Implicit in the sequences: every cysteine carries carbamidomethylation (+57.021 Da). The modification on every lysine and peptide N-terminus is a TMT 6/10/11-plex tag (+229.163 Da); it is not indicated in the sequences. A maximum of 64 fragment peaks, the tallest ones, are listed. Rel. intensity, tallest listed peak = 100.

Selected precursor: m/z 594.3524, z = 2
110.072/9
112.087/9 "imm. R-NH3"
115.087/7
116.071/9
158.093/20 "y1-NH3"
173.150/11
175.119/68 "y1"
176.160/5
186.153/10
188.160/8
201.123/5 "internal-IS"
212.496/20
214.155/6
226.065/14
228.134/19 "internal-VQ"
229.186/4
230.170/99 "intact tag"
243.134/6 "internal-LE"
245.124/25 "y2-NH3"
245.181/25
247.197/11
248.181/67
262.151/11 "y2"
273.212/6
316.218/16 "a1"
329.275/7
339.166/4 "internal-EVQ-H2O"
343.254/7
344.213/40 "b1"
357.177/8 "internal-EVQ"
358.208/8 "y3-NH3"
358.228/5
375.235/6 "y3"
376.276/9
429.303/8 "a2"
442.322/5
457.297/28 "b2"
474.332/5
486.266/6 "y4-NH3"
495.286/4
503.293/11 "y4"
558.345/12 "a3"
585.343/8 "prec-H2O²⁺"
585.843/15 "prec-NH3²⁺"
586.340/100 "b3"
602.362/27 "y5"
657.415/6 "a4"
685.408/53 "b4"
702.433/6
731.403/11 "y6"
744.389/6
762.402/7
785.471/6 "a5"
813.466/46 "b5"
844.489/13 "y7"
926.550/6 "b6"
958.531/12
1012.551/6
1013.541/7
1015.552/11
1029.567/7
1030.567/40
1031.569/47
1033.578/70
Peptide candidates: {"NLEVQISR": "99%"}
Modified residues: only the fixed ones
Molecular formula: C48[13C]4H91N14[15N]O16
Calculated monoisotopic mass: 1186.6873 Da
Precursor error: +2.5 ppm
Matched intensity: 60%

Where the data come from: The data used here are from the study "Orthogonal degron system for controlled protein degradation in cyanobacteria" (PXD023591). Source organism: Synechococcus elongatus PCC 7942 = FACHB-805. Acetone precipitation, TFE-assisted reduction/alkylation, trypsin/LysC digestion, C18 StageTip cleanup, TMT labelling and pooling; nanoLC C18 125-min gradient on Q Exactive HF-X, top-15 HCD DDA. Experimental condition: strain: PCC 7942; method: TMT labelling, nanoLC-MS/MS Q Exactive HF-X, HCD DDA; mixed conditions: uninduced, 2 h induced, 4 h induced degron system (3 replicates each). The protease here was trypsin.